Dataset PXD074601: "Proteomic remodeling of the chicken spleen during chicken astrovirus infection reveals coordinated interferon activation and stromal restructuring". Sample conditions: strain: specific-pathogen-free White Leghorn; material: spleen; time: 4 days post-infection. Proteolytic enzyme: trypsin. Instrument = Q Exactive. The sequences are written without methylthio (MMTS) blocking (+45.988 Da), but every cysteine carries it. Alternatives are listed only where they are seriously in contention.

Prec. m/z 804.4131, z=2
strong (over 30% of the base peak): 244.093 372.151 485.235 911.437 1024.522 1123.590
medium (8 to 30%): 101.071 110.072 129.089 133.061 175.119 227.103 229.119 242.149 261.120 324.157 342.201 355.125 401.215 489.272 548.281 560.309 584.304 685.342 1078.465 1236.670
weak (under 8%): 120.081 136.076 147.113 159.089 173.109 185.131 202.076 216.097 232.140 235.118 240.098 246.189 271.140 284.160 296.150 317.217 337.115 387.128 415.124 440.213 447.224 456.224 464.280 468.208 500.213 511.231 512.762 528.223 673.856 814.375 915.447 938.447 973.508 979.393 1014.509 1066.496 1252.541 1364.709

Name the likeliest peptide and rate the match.
DQQLVLPEHFPER
P(correct): 0.99
Not ruled out: none found

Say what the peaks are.
mz,ion
101.071,Imm-Q
110.072,Imm-H
120.081,Imm-F
175.119,y1
216.097,a2
227.103,int. PE
242.149,int. QL
244.093,b2
355.125,b3-NH3
372.151,b3
401.215,y3
456.224,y7²⁺
468.208,b4-NH3
485.235,b4
511.231,int. PEHF
512.762,y8²⁺
548.281,y4
584.304,b5
685.342,y5
911.437,y7
1024.522,y8
1123.590,y9
1236.670,y10

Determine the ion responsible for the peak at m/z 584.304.
It is b5 at m/z 584.304: the first 5 residues (DQQLV), charge 1+.

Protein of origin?
BTB domain-containing protein (KCTD12B, A0A1L1RYG0), residues 84 to 96.